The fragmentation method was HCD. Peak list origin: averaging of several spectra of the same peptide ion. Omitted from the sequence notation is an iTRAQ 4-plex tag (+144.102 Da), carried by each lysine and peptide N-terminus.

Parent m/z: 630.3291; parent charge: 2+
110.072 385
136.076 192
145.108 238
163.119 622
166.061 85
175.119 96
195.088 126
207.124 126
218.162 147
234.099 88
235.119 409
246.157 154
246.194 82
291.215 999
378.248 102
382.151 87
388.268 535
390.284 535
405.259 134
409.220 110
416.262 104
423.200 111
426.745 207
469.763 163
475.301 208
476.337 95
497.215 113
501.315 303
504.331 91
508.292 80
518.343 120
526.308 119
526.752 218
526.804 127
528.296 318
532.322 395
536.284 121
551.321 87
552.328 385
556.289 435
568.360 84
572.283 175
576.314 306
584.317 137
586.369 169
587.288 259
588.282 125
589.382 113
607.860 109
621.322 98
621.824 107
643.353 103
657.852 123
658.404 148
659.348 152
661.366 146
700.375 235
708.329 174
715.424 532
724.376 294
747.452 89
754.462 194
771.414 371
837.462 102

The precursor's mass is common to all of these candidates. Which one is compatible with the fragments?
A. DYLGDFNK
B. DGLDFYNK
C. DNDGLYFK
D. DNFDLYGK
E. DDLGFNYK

DYLGDFNK, candidate A. A count of matched b and y ions gives 8 for A, 2 for B, 1 for C, 1 for D and 1 for E.

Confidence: secure
Fragment annotation: [(291.22, "y1"), (552.33, "y3"), (724.38, "y5"), (145.11, "cleaved tag"), (136.08, "Imm-Y"), (708.33, "b5"), (405.26, "y2"), (536.28, "b3"), (423.20, "b2"), (621.82, "p-H2O++ M+1"), (837.46, "y6"), (621.32, "p-H2O++"), (508.29, "a3")]